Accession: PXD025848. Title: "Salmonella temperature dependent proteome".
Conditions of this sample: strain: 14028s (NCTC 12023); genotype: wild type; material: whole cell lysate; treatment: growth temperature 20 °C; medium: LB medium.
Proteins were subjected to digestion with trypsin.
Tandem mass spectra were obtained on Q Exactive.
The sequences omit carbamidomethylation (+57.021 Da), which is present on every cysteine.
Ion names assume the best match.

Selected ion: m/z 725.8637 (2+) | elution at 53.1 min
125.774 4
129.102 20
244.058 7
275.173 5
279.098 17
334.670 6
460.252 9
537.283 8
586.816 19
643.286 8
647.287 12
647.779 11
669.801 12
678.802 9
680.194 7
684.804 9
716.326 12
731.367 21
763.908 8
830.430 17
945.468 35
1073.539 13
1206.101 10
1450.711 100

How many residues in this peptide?
14 amino acid residues.

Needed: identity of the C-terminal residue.
That is lysine (K).

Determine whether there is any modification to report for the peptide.
No.

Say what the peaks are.
275.173 is y3, 460.252 is y5, 731.367 is y8, 830.430 is y9, 945.468 is y10, 537.283 is y11++, 586.816 is y12++, 279.098 is b2, 129.102 is y1-H2O, 1450.711 is p

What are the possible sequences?
YDVKDVGVDNAGAK (99%)

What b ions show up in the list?
b2.

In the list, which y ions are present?
y3, y5, y8, y9, y10, y11 and y12.

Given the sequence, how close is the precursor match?
Calculation gives m/z 725.8623, hence an error of +2.0 ppm.

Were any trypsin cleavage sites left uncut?
Missed cleavages: 1; C-terminal to K4.